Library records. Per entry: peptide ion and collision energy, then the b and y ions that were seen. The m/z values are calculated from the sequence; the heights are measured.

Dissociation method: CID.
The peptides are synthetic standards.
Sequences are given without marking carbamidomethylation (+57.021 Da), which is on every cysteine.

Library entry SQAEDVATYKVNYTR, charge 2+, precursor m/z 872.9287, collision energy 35
439.230	13	y3
531.205	20	b5
553.273	47	y4
558.296	13	y9 2+
596.796	7	b11 2+
607.830	33	y10 2+
630.273	20	b6
652.341	53	y5
653.817	7	b12 2+
665.344	27	y11 2+
701.310	20	b7
729.865	13	y12 2+
765.383	47	y13 2+
780.436	47	y6
785.873	20	b14 2+
802.358	13	b8
829.413	27	y14 2+
943.500	47	y7
965.421	7	b9
1044.547	67	y8
1115.584	100	y9
1192.584	27	b11
1214.653	33	y10
1329.680	20	y11
1458.722	13	y12
1529.759	7	y13
1570.738	7	b14

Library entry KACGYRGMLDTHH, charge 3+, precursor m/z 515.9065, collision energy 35
156.077	14	y1
360.170	1	b3
368.682	2	b6 2+
394.183	19	y3
483.732	2	y8 2+
509.210	8	y4
565.264	1	y9 2+
576.768	37	b10 2+
580.255	2	b5
593.775	6	y10 2+
622.294	3	y5
627.292	5	b11 2+
673.790	37	y11 2+
695.821	100	b12 2+
709.309	57	y12 2+
793.377	1	b7
810.356	1	y7
1152.529	2	b10

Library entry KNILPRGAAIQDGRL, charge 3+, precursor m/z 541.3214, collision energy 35
345.224	16	y3
460.251	2	y4
461.285	1	b9 2+
517.827	2	b10 2+
577.325	12	y11 2+
588.310	3	y5
633.867	8	y12 2+
639.370	11	b12 2+
690.410	27	y13 2+
747.431	100	y14 2+

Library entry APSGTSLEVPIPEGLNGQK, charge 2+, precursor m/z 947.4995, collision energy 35
446.236	1	y4
614.314	2	b7
616.341	4	y6
743.357	9	b8
842.437	71	y8
911.981	2	y18 2+
939.478	3	b10
955.521	1	y9
1052.573	100	y10
1151.642	17	y11
1278.658	2	b13
1280.684	11	y12
1393.769	3	y13
1448.763	1	b15
1480.801	3	y14